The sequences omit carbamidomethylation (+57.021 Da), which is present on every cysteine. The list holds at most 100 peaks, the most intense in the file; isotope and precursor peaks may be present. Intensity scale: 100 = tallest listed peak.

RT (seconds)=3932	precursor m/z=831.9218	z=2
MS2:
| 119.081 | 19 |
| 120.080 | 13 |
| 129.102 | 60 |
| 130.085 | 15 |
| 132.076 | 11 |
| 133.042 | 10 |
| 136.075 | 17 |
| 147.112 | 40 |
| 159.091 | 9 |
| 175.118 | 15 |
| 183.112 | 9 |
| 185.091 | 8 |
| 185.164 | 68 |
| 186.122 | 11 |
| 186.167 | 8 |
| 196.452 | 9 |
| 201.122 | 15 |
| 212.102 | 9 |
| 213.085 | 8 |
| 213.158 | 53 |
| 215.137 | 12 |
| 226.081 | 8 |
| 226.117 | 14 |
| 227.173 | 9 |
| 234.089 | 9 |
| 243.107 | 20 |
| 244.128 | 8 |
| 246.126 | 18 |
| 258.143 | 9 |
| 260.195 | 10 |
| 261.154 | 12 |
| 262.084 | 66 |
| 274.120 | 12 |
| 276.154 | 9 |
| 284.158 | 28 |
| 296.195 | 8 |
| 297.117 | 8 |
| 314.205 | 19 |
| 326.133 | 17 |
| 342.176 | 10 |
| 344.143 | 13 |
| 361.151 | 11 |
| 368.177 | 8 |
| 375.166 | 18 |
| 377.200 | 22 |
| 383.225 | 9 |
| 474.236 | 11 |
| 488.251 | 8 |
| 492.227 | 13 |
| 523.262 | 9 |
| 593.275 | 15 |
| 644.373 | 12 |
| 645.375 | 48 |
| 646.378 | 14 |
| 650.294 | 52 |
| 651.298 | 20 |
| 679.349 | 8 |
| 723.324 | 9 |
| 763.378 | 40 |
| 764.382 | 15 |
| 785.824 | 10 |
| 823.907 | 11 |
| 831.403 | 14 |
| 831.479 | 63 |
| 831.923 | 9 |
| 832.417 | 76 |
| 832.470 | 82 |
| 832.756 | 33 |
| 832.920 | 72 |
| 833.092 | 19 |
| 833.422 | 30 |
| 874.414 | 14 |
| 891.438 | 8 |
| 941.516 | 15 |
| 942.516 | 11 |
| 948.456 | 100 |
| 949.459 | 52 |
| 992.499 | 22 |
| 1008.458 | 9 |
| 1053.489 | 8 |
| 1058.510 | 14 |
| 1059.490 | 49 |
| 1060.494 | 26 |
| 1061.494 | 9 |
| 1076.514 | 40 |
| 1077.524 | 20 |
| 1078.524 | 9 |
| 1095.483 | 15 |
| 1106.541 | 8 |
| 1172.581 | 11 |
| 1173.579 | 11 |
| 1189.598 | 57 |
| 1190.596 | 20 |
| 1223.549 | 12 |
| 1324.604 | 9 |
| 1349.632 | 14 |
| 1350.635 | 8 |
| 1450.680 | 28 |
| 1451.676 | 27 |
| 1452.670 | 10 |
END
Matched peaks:
y1	147.112
y2	276.154
y3	377.200
y4	492.227
y5	593.275
y6	650.294
y7	763.378
y8	891.438
y9	948.456
y10	1076.514
y11	1189.598
y12	1349.632
y13	1450.680
b2	213.158
b3	314.205
b4	474.236
y1-H2O	129.102
y1-NH3	130.085
y2-H2O	258.143
y8-NH3	874.414
y10-H2O	1058.510
y10-NH3	1059.490
y11-NH3	1172.581
b3-H2O	296.195
a2	185.164
internal VT-H2O	183.112
internal VT	201.122
internal TC-CO	234.089
internal CL-CO	246.126
internal TC	262.084
internal CL	274.120
internal VTC	361.151
internal TCL	375.166
C(cam) immonium	133.042
a2 isotope	186.167
y6 isotope	651.298
y7 isotope	764.382
y9 isotope	949.459
y10-NH3 isotope	1060.494
y10-NH3 2nd isotope	1061.494
y10 isotope	1077.524
y10 2nd isotope	1078.524
y11-NH3 isotope	1173.579
y11 isotope	1190.596
y12 isotope	1350.635
y13 isotope	1451.676
y13 2nd isotope	1452.670
Suggested sequence: LVTCLQGQLGTDTEK
Probability: 99%
Lower-ranked matches: -
PTMs: only the fixed ones
Molecular formula: C69H119N19O26S
Matched intensity: 55%
Protein: Rho GTPase-activating protein 17 (arhgap17b, A0A671YHQ2)
Precursor neutral mass: 1661.829 Da
Stretches of unproven order: L1-V2

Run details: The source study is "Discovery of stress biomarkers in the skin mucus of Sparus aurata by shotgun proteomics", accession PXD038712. The sample was obtained from Sparus aurata. The sample: material: skin mucus; treatment: hypoxia. Proteins were subjected to digestion with trypsin. Source instrument: Q Exactive.